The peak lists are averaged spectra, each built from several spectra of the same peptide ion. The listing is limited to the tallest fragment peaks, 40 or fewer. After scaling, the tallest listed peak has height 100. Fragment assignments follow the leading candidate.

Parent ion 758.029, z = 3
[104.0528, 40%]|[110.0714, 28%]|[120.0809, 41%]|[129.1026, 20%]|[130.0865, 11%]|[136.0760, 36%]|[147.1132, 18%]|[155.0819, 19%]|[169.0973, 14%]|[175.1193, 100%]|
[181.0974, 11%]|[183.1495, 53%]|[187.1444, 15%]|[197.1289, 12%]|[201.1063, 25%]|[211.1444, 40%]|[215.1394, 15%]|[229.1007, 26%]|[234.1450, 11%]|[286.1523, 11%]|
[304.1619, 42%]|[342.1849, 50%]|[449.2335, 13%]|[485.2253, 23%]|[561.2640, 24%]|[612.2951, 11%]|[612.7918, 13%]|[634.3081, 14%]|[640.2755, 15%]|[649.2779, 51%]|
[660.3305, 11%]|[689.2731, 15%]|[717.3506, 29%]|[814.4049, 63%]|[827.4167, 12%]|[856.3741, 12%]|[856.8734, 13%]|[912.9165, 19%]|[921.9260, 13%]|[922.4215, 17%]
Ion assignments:
175.1193	y1
304.1619	y2
561.2640	y5
660.3305	y6
717.3506	y7
814.4049	y8
229.1007	b2
342.1849	b3
286.1523	y2-H2O
201.1063	a2
155.0819	internal-PG
183.1495	internal-PI-CO
187.1444	internal-IT-CO
197.1289	internal-IT-H2O
211.1444	internal-PI
215.1394	internal-IT
104.0528	immonium M
120.0809	immonium F
136.0760	immonium Y
Peptide matches:
1. MPIITFIDTPGAYPGVGAEER with a potassium ion in place of a proton (+37.956 Da); the site is not settled (confidence 0.90)
Species: Escherichia coli

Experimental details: The sample was prepared from Escherichia coli. Fragmentation mode: HCD.